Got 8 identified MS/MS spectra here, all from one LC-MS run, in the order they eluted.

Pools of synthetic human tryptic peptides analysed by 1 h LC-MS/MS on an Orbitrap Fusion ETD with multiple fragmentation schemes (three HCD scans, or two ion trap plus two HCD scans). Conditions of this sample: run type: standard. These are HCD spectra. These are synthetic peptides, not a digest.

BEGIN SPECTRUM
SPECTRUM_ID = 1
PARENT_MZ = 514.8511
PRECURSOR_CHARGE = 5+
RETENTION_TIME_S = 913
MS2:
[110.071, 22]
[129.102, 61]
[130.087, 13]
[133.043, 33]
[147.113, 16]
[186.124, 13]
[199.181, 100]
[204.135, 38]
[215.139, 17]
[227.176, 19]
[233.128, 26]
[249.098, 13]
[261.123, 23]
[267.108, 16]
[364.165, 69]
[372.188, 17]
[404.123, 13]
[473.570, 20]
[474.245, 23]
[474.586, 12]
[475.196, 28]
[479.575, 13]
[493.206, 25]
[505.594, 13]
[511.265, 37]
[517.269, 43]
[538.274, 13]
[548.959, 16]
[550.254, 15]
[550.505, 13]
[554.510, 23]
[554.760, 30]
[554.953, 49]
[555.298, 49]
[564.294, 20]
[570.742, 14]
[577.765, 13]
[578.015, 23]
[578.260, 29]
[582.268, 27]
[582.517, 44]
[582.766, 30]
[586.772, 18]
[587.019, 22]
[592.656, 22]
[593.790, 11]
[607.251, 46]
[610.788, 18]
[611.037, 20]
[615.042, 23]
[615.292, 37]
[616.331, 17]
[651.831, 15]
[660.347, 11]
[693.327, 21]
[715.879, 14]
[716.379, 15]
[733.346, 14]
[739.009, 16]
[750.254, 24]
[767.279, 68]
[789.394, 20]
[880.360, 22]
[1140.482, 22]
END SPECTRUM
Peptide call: LIEHQRTHTGEKPYIC[+57.0215]NEC[+57.0215]GK
Assignment confidence: very high
Other possibilities: none
Explained intensity: 46% | Precursor neutral mass: 2569.219 Da
Annotated peaks:
- immonium H, 110.071
- y1-H2O, 129.102
- y1-NH3, 130.087
- immonium C(cam), 133.043
- y1, 147.113
- y2-H2O, 186.124
- a2, 199.181
- y2, 204.135
- b2, 227.176
- y3, 364.165
- int C[+57.0215]NE, 404.123
- y4-H2O, 475.196
- y4, 493.206
- b14^3+, 564.294
- y9^2+, 570.742
- y5, 607.251
- b11^2+, 651.831
- y17^3+, 693.327
- b12^2+, 715.879
- b12^2+ iso1, 716.379
- y18^3+, 739.009
- y6-NH3, 750.254
- y6, 767.279
- y7, 880.360
- y9, 1140.482

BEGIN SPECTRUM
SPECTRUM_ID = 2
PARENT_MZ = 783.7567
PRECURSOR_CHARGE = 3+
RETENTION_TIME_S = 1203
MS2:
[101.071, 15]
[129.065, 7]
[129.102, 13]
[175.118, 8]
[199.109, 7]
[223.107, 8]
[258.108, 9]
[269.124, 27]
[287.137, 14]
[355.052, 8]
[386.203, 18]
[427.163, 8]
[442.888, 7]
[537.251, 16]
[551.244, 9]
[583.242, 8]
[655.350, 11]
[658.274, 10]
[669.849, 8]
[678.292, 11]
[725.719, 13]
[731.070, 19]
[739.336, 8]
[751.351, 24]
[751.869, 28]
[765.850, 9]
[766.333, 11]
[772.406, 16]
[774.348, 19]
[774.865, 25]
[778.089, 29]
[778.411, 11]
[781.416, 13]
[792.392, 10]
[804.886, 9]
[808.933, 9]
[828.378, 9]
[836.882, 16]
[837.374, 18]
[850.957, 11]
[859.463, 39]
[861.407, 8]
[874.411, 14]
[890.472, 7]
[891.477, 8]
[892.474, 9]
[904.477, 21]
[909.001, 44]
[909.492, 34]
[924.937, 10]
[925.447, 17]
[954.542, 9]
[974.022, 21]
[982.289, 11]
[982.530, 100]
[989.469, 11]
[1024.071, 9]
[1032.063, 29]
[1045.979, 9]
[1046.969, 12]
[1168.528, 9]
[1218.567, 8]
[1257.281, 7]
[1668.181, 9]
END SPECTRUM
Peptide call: GTQVFVTEQNPRPPKNRPAGR
Assignment confidence: high
Other possibilities: none
Explained intensity: 36% | Precursor neutral mass: 2348.248 Da
Annotated peaks:
- immonium Q, 101.071
- y1, 175.118
- b3-H2O, 269.124
- b3, 287.137
- b4, 386.203
- y19^3+, 731.070
- y14^2+, 808.933
- y15-NH3^2+, 850.957
- y15^2+, 859.463
- y16^2+, 909.001
- y17-NH3^2+, 974.022
- y17^2+, 982.530
- y18^2+, 1032.063

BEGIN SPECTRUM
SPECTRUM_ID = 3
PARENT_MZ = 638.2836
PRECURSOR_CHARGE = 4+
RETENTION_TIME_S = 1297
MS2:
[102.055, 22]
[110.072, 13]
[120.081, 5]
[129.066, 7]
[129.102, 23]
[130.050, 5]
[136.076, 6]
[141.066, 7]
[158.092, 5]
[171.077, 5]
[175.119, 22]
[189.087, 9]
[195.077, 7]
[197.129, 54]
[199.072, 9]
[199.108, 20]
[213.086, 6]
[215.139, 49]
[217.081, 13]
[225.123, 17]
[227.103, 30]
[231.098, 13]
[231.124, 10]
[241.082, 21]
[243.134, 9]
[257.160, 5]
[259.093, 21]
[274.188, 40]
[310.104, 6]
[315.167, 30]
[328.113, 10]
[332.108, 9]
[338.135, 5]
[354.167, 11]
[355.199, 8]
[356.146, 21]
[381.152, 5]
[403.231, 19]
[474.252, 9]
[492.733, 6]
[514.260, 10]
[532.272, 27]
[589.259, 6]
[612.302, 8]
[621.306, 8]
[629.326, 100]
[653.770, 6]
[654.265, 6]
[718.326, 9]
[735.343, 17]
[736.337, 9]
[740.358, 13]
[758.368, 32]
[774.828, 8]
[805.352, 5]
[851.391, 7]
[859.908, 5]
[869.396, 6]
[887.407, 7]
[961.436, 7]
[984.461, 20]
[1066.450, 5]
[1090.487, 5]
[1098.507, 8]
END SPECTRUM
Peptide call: ELEESEDPEKHENPEEPEEVR
Assignment confidence: very high
Other possibilities: none
Explained intensity: 77% | Precursor neutral mass: 2549.105 Da
Annotated peaks:
- a1, 102.055
- immonium H, 110.072
- y1-NH3, 158.092
- y1, 175.119
- int ES-CO, 189.087
- int ES-H2O, 199.072
- int PE-CO, 199.108
- int DP, 213.086
- a2, 215.139
- int ES, 217.081
- b2-H2O, 225.123
- int PE, 227.103
- int EE-CO, 231.098
- int EE-H2O, 241.082
- b2, 243.134
- y2-NH3, 257.160
- int EE, 259.093
- y2, 274.188
- y5^2+, 315.167
- int SED, 332.108
- int PEE-H2O, 338.135
- b3-H2O, 354.167
- int PEK, 355.199
- int PEE, 356.146
- int HEN, 381.152
- y3, 403.231
- y8^2+, 492.733
- y4-H2O, 514.260
- y4, 532.272
- y5-NH3, 612.302
- y5, 629.326
- b11-NH3^2+, 653.770
- int PEKHEN, 735.343
- y6-H2O, 740.358
- y6, 758.368
- b13-H2O^2+, 774.828
- y14-NH3^2+, 851.391
- y14^2+, 859.908
- y7-H2O, 869.396
- y7, 887.407
- y8, 984.461
- y9, 1098.507

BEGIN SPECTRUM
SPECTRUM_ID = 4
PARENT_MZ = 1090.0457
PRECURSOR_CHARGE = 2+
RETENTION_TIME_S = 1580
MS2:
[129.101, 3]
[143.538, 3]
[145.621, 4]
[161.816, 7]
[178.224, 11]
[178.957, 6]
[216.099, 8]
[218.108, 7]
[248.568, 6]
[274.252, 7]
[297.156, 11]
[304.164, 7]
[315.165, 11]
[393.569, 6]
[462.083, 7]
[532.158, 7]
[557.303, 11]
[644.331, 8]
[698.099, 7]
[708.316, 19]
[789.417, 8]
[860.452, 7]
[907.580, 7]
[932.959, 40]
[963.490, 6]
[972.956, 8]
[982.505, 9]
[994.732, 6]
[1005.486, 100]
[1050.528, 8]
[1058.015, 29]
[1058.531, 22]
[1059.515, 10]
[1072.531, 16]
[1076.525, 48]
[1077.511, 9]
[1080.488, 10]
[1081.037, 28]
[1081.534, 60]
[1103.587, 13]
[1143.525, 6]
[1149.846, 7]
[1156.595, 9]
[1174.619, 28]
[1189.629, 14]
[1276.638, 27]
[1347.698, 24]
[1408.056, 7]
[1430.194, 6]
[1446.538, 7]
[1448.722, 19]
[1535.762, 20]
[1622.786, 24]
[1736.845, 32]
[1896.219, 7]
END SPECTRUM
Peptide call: NTVKNSSTASLAPSISTSEER
Assignment confidence: very high
Other possibilities: none
Explained intensity: 72% | Precursor neutral mass: 2178.077 Da
Annotated peaks:
- b2, 216.099
- b3-H2O, 297.156
- y2, 304.164
- b3, 315.165
- b5, 557.303
- b6, 644.331
- y6, 708.316
- y18^2+, 932.959
- y19^2+, 982.505
- y9, 1005.486
- y10-H2O, 1058.531
- y10-NH3, 1059.515
- y10, 1076.525
- p-H2O^2+, 1081.037
- p-NH3^2+, 1081.534
- b11, 1103.587
- b12-H2O, 1156.595
- b12, 1174.619
- y11, 1189.629
- y12, 1276.638
- y13, 1347.698
- y14, 1448.722
- y15, 1535.762
- y16, 1622.786
- y17, 1736.845

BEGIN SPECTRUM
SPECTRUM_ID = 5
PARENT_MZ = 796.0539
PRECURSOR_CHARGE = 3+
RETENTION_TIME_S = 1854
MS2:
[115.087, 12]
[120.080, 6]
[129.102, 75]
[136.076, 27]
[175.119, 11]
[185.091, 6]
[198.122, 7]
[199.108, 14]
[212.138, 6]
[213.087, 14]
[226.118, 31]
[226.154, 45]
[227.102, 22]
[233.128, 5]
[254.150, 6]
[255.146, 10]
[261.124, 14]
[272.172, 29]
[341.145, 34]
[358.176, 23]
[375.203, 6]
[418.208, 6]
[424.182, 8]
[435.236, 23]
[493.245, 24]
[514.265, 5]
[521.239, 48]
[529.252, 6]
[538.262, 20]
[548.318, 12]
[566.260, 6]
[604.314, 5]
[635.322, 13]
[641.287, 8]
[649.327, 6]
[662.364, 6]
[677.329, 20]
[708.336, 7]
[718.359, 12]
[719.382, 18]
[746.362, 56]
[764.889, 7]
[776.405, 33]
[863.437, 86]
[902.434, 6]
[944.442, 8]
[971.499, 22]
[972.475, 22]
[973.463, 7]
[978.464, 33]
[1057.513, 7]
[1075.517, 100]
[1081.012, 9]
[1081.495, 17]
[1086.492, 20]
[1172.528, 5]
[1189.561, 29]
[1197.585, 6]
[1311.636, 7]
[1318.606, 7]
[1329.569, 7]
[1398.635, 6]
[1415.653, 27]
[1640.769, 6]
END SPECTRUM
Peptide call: PKPPYYPQPENPDSGGNIYPR
Assignment confidence: very high
Other possibilities: none
Explained intensity: 70% | Precursor neutral mass: 2385.140 Da
Annotated peaks:
- immonium Y, 136.076
- y1, 175.119
- int PD-CO, 185.091
- int PQ-CO, 198.122
- int PE-CO, 199.108
- int PD, 213.087
- int PQ, 226.118
- b2, 226.154
- int PE, 227.102
- int PY-CO, 233.128
- y2-NH3, 255.146
- int PY, 261.124
- y2, 272.172
- int PEN, 341.145
- int PPY, 358.176
- y3-NH3, 418.208
- y3, 435.236
- int PPYY, 521.239
- y10-H2O^2+, 529.252
- y10^2+, 538.262
- y4, 548.318
- int PQPEN, 566.260
- y5, 662.364
- y13^2+, 708.336
- y6, 719.382
- y7, 776.405
- y8, 863.437
- b8, 971.499
- y9, 978.464
- y10-H2O, 1057.513
- y10, 1075.517
- y19^2+, 1081.012
- y11-NH3, 1172.528
- y11, 1189.561
- b10, 1197.585
- b11, 1311.636
- y12, 1318.606
- y13-NH3, 1398.635
- y13, 1415.653
- y15, 1640.769

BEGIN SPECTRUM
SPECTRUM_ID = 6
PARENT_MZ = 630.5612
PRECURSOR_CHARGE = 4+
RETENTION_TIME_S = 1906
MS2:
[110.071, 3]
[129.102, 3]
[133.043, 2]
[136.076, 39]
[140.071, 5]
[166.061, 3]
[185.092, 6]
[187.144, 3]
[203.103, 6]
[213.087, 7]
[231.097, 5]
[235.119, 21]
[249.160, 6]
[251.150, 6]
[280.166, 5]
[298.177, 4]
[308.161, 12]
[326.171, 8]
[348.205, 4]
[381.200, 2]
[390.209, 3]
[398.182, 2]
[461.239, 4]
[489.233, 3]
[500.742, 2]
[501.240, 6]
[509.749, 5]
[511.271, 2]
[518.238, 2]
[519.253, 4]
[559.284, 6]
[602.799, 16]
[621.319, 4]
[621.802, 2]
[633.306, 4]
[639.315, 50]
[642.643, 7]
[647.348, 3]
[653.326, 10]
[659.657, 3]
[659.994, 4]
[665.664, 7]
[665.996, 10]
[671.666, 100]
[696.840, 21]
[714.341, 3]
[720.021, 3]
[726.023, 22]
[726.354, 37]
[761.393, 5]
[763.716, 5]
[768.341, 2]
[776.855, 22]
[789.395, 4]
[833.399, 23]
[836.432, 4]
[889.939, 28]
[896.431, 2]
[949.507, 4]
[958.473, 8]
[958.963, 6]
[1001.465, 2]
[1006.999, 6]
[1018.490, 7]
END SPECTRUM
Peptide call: ETIYPHLLC[+57.0215]STSVQENKEQSR
Assignment confidence: very high
Other possibilities: none
Explained intensity: 83% | Precursor neutral mass: 2518.216 Da
Annotated peaks:
- immonium H, 110.071
- immonium C(cam), 133.043
- immonium Y, 136.076
- a2, 203.103
- b2-H2O, 213.087
- b2, 231.097
- int PH, 235.119
- int HL, 251.150
- b3-H2O, 326.171
- int PHL, 348.205
- y6^2+, 381.200
- y3, 390.209
- int YPH, 398.182
- b4-H2O, 489.233
- y8-H2O^2+, 500.742
- y4-H2O, 501.240
- y8^2+, 509.749
- int IYPH, 511.271
- y13^3+, 518.238
- y4, 519.253
- y9^2+, 559.284
- y10^2+, 602.799
- int PHLLC[+57.0215], 621.319
- y16^3+, 639.315
- y5, 647.348
- y11^2+, 653.326
- y17^3+, 671.666
- y12^2+, 696.840
- y18^3+, 726.023
- y18^3+ iso1, 726.354
- y6, 761.393
- y19^3+, 763.716
- y13-NH3^2+, 768.341
- y13^2+, 776.855
- y14^2+, 833.399
- b7-H2O, 836.432
- y15^2+, 889.939
- b8-H2O, 949.507
- y16^2+, 958.473
- y8-NH3, 1001.465
- y17^2+, 1006.999
- y8, 1018.490

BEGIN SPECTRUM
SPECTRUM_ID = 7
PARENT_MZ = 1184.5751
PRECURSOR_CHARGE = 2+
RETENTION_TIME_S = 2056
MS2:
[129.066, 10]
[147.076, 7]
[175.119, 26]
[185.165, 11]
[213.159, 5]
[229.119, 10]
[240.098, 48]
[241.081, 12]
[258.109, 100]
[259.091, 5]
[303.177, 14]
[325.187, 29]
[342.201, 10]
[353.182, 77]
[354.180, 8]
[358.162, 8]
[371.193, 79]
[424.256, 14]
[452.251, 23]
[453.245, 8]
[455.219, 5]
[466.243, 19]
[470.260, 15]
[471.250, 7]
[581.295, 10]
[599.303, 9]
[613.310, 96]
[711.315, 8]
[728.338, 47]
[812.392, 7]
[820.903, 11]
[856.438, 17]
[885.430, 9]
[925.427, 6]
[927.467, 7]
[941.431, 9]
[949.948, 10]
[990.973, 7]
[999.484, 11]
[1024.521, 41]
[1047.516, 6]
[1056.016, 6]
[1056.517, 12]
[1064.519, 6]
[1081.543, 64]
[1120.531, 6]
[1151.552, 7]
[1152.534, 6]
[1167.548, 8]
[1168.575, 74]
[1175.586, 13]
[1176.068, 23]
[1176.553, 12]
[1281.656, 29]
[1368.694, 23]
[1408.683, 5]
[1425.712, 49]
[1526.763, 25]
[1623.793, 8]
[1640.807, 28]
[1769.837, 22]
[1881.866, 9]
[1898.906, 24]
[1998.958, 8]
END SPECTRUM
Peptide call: EQLVEENTGSLSGPAKDFYQR
Assignment confidence: very high
Other possibilities: none
Explained intensity: 89% | Precursor neutral mass: 2367.136 Da
Annotated peaks:
- y1, 175.119
- int LV-CO, 185.165
- int LV, 213.159
- int VE, 229.119
- b2-H2O, 240.098
- b2-NH3, 241.081
- b2, 258.109
- int EE, 259.091
- y2, 303.177
- int LVE, 342.201
- b3-H2O, 353.182
- int VEE, 358.162
- b3, 371.193
- b4-H2O, 452.251
- y3, 466.243
- b4, 470.260
- b5-H2O, 581.295
- b5, 599.303
- y4, 613.310
- b6-NH3, 711.315
- b6, 728.338
- b16-NH3^2+, 812.392
- b16^2+, 820.903
- y6, 856.438
- y16^2+, 885.430
- b8-H2O, 925.427
- y7, 927.467
- y17-NH3^2+, 941.431
- y17^2+, 949.948
- y18-NH3^2+, 990.973
- y18^2+, 999.484
- y8, 1024.521
- y19-NH3^2+, 1047.516
- y19^2+, 1056.016
- y19^2+ iso1, 1056.517
- y9-NH3, 1064.519
- y9, 1081.543
- y10-NH3, 1151.552
- y10, 1168.575
- p-NH3^2+, 1176.068
- y11, 1281.656
- y12, 1368.694
- y13-NH3, 1408.683
- y13, 1425.712
- y14, 1526.763
- b16-NH3, 1623.793
- b16, 1640.807
- y16, 1769.837
- y17-NH3, 1881.866
- y17, 1898.906

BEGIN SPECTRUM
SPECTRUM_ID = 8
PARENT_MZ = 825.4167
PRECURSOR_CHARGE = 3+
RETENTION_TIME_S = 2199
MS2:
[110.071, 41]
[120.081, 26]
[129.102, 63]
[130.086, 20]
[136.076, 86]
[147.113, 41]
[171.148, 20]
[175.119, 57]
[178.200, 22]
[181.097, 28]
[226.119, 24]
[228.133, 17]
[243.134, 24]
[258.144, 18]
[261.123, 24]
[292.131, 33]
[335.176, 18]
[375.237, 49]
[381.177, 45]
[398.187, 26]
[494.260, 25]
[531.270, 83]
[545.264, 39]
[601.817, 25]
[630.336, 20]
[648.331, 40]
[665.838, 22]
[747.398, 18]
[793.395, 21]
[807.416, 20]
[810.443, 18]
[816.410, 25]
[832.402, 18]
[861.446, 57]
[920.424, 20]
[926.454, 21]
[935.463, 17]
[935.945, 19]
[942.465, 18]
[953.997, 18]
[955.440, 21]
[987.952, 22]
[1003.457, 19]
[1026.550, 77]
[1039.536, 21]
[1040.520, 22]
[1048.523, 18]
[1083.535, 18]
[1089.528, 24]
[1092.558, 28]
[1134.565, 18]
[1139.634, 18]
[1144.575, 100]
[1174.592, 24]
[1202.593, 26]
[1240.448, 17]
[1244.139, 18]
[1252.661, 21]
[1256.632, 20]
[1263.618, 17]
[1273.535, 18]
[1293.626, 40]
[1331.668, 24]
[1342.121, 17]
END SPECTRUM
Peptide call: YQNYLRNHLQPWNVTGDSIR
Assignment confidence: high
Other possibilities: none
Explained intensity: 36% | Precursor neutral mass: 2473.228 Da
Annotated peaks:
- immonium H, 110.071
- immonium Y, 136.076
- y1, 175.119
- int VTG, 258.144
- b2, 292.131
- y3, 375.237
- b8^2+, 545.264
- b9^2+, 601.817
- y6, 648.331
- b10^2+, 665.838
- y7, 747.398
- b12^2+, 807.416
- y8, 861.446
- y18-NH3^2+, 1083.535
- b8, 1089.528
- y10, 1144.575
- b9, 1202.593